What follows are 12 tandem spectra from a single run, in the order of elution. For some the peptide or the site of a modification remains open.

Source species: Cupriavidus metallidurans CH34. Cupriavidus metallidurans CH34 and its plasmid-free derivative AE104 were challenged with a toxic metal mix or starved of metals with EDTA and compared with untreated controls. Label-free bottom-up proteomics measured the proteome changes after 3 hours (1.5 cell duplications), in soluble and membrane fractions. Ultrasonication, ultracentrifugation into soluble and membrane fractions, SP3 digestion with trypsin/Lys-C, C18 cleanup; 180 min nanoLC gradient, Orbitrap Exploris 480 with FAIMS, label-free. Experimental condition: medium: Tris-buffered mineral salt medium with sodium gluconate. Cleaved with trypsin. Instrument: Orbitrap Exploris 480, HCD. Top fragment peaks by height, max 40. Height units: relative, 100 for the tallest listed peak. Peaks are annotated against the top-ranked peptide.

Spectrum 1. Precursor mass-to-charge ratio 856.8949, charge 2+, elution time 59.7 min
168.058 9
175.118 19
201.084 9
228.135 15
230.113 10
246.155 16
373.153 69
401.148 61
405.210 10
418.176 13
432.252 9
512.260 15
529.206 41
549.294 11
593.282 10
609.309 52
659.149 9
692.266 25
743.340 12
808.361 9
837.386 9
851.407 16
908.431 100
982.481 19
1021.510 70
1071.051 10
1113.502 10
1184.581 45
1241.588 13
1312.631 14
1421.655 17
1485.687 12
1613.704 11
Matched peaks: 175.118 -> y1+, 246.155 -> y2+, 512.260 -> y4+, 609.309 -> y5+, 851.407 -> y8+, 908.431 -> y9+, 1021.510 -> y10+, 1184.581 -> y11+, 1312.631 -> y12+, 401.148 -> b4+, 529.206 -> b5+, 692.266 -> b6+, 373.153 -> a4+, 228.135 -> int. VQ, 405.210 -> int. QYL
Possible identities:
#1 C[Pyro-carbamidomethyl]TGVQYLGGGQPHEAR, 70%

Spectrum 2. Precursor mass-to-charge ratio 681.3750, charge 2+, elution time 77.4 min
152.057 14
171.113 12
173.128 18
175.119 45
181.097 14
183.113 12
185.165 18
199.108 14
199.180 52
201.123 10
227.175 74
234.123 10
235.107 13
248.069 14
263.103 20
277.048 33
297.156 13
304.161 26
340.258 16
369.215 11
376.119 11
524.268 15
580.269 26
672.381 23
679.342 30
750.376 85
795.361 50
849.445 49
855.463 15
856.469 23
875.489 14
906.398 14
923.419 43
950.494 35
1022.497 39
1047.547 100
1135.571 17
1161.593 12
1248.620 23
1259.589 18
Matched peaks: 175.119 -> y1+, 304.161 -> y2+, 795.361 -> y7+, 923.419 -> y8+, 1022.497 -> y9+, 1135.571 -> y10+, 227.175 -> b2+, 340.258 -> b3+, 906.398 -> y8-NH3+, 199.180 -> a2+
Possible identities:
#1 LLIVQN[Deamidated]GVYGER, 85%
Error: +0.3 ppm
Cleavages seen: 6 of 11

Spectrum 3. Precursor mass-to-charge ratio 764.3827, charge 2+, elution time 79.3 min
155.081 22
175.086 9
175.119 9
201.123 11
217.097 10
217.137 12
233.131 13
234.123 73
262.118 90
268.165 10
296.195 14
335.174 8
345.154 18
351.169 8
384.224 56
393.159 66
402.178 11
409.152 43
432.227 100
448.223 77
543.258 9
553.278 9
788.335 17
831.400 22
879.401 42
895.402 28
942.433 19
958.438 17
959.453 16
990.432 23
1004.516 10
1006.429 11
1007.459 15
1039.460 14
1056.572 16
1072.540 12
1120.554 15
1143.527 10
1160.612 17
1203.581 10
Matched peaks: 788.335 -> y8+, 958.438 -> y10+, 1143.527 -> y12+, 201.123 -> b2+, 296.195 -> b3-H2O+
Possible identities:
#1 LSLANAGIGSASHLC[Carbamidomethyl]G, 85%
Error: -0.2 ppm
Cleavages seen: 4 of 15
Termini: one end was not made by the enzyme

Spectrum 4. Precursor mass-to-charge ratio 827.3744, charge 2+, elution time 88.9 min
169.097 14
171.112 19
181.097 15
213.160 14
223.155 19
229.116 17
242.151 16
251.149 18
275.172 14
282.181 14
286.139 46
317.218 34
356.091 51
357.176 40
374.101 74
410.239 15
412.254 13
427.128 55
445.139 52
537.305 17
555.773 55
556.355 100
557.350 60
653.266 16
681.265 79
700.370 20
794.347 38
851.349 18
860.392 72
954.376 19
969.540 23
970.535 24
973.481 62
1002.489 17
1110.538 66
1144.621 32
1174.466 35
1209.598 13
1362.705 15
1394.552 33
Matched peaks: 317.218 -> y3+, 537.305 -> y5+, 700.370 -> y6+, 860.392 -> y7+, 973.481 -> y8+, 1110.538 -> y9+, 555.773 -> y9++, 1209.598 -> y10+, 374.101 -> b3+, 445.139 -> b4+, 681.265 -> b6+, 794.347 -> b7+, 954.376 -> b8+, 1174.466 -> b10+, 1394.552 -> b12+, 356.091 -> b3-H2O+, 427.128 -> b4-H2O+, 653.266 -> a6+, 171.112 -> int. AV, 223.155 -> int. HI-CO, 251.149 -> int. HI
Possible identities:
#1 C[Pyro-carbamidomethyl]ETAVHIC[Carbamidomethyl]YGYGIK, 70%

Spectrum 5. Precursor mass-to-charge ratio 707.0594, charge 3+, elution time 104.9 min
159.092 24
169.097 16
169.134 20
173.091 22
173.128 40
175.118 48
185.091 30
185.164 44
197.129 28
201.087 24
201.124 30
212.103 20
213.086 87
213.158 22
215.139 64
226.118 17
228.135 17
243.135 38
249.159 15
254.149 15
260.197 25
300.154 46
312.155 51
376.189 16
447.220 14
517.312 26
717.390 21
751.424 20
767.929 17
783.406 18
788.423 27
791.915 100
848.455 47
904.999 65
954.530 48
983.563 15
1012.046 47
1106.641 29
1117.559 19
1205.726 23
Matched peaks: 260.197 -> y2+, 751.424 -> y7+, 1106.641 -> y10+, 1205.726 -> y11+, 767.929 -> y14++, 243.135 -> b2+, 300.154 -> b3+, 215.139 -> a2+
Possible identities:
#1 IEGITAEAEVGK[Carbamidomethyl]IYAGTVLK, 35%

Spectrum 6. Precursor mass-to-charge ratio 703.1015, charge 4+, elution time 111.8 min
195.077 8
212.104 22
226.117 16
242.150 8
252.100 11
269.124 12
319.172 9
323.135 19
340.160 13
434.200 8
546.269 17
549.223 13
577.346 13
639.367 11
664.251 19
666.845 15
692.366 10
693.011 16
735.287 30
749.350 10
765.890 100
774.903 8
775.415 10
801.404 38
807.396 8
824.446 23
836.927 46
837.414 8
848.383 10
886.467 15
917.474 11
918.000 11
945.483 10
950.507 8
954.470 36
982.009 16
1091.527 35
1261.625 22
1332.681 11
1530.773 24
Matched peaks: 319.172 -> y3+, 434.200 -> y4+, 549.223 -> y5+, 664.251 -> y6+, 735.287 -> y7+, 848.383 -> y8+, 807.396 -> y14++, 639.367 -> b5+, 774.903 -> b13++, 824.446 -> b14++, 917.474 -> b15++, 692.366 -> b17+++, 1530.773 -> b13-H2O+, 765.890 -> b13-H2O++
Possible identities:
#1 FLQLHGWEQGRPVVWQIAN[Deamidated]DDGSR, 90%
Error: +1.3 ppm
Cleavages seen: 11 of 23

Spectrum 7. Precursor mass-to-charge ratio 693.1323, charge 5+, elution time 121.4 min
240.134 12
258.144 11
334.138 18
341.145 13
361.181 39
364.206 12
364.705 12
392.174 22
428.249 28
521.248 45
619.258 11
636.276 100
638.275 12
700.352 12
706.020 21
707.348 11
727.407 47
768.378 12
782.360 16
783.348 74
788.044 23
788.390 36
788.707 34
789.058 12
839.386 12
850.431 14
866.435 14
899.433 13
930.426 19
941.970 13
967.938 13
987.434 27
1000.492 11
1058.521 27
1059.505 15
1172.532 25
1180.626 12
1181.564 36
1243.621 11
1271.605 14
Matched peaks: 521.248 -> y4+, 636.276 -> y5+, 783.348 -> y6+, 392.174 -> y6++, 930.426 -> y7+, 987.434 -> y8+, 258.144 -> b2+, 428.249 -> b4+, 1000.492 -> b9+, 850.431 -> b15++, 1058.521 -> b19++, 706.020 -> b19+++, 1181.564 -> b21++, 788.044 -> b21+++, 619.258 -> y5-NH3+, 240.134 -> b2-H2O+, 941.970 -> b17-NH3++
Possible identities:
#1 KEGLPVTC[Carbamidomethyl]DVNIHHVSLTDMDIGFFN[Deamidated]SQMR, 90%
Error: +1.1 ppm
Cleavages seen: 11 of 29

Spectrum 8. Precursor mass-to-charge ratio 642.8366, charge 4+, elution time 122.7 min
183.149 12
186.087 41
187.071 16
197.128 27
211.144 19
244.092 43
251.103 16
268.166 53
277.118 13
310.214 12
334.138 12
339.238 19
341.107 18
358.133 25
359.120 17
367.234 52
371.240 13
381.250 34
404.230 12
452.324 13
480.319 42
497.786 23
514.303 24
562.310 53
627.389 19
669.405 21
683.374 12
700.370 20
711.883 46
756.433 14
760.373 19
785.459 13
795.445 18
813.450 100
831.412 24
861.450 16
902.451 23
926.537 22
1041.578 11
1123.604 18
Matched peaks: 404.230 -> y3+, 760.373 -> y6+, 831.412 -> y7+, 902.451 -> y8+, 669.405 -> b5+, 497.786 -> b8++, 1123.604 -> b9+, 562.310 -> b9++, 683.374 -> b11++, 711.883 -> b12++, 310.214 -> int. VPL
Possible identities:
#1 LRK[Carbamidomethyl]DVPLDEIEGMLAANNQWAK, 30%
#2 [Carbamidomethyl]-LRKDVPLDEIEGMLAANNQWAK, 5%
The site of the modification is ambiguous.

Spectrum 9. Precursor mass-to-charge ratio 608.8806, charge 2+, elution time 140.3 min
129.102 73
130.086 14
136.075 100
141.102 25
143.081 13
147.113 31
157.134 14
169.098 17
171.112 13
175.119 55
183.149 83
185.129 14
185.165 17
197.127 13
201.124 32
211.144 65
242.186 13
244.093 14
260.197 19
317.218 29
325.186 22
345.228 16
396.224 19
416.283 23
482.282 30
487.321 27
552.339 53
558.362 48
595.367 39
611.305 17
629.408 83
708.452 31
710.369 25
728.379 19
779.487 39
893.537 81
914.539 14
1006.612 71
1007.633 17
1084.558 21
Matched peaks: 175.119 -> y1+, 345.228 -> y3+, 482.282 -> y4+, 595.367 -> y5+, 708.452 -> y6+, 779.487 -> y7+, 893.537 -> y8+, 1006.612 -> y9+, 552.339 -> y10++, 211.144 -> b2+, 183.149 -> a2+, 157.134 -> int. AL-CO, 171.112 -> int. GL, 185.129 -> int. AL, 325.186 -> int. PLN, 396.224 -> int. PLNA
Possible identities:
#1 LPLNALLHGLR, 99%
Error: +1.2 ppm
Cleavages seen: 9 of 10
Termini: one end was not made by the enzyme

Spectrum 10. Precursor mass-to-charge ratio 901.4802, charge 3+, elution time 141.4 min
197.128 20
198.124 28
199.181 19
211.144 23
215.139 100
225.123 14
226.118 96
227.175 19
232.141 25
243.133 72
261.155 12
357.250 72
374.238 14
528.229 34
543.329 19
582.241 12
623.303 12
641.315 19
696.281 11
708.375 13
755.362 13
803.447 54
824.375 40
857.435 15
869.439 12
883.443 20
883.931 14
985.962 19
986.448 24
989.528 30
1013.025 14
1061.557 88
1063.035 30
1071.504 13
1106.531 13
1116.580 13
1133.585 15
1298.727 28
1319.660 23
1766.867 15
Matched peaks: 357.250 -> y3+, 543.329 -> y4+, 803.447 -> y6+, 989.528 -> y7+, 1298.727 -> y10+, 1013.025 -> y16++, 1061.557 -> y17++, 243.133 -> b2+, 1116.580 -> y18-H2O++, 225.123 -> b2-H2O+, 215.139 -> a2+, 198.124 -> int. PQ-CO, 199.181 -> int. LL-CO, 211.144 -> int. LP, 226.118 -> int. PQ, 227.175 -> int. LL, 582.241 -> int. PPEEE, 696.281 -> int. PPEEEN
Possible identities:
#1 ELLPQPPEEENKPLVWPYWPIK, 90%
Error: +1.2 ppm
Cleavages seen: 8 of 21
Termini: one end was not made by the enzyme

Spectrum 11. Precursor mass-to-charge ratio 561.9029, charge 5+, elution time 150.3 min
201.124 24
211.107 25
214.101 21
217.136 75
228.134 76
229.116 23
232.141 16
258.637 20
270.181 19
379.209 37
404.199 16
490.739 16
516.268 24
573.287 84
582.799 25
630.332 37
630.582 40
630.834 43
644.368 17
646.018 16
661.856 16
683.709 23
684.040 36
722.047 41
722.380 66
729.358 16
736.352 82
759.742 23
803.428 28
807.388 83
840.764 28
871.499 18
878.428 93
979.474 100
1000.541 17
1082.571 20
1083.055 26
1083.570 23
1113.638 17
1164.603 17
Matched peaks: 232.141 -> y2+, 379.209 -> y3+, 516.268 -> y4+, 258.637 -> y4++, 573.287 -> y5+, 736.352 -> y6+, 807.388 -> y7+, 404.199 -> y7++, 878.428 -> y8+, 979.474 -> y9+, 1164.603 -> y10+, 582.799 -> y10++, 646.018 -> y16+++, 683.709 -> y17+++, 1082.571 -> y18++, 722.047 -> y18+++, 759.742 -> y19+++, 803.428 -> y20+++, 270.181 -> b3+, 201.124 -> int. LD-CO, 228.134 -> int. VQ, 229.116 -> int. LD, 684.040 -> y17+++ 13C, 722.380 -> y18+++ 13C
Possible identities:
#1 GIVQMLDLLRPIYEK[Carbamidomethyl]TAAYGHFGR, 90%
Error: -0.5 ppm
Cleavages seen: 15 of 23

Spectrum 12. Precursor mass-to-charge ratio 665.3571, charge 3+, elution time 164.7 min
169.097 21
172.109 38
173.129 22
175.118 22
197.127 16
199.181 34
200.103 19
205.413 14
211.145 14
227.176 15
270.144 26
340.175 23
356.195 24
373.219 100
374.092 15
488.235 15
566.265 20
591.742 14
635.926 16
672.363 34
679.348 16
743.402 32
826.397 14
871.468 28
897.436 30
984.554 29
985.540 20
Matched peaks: 175.118 -> y1+, 373.219 -> y3+, 672.363 -> y6+, 743.402 -> y7+, 871.468 -> y8+, 984.554 -> y9+, 200.103 -> b2+, 826.397 -> b8+, 897.436 -> b9+, 356.195 -> y3-NH3+, 566.265 -> b6-H2O+, 679.348 -> b7-H2O+, 172.109 -> a2+, 169.097 -> int. PA, 199.181 -> int. LL-CO, 227.176 -> int. LL, 270.144 -> int. PAT
Possible identities:
#1 [Carbamidomethyl]-AADPATIEALLQAALDPTR, 65%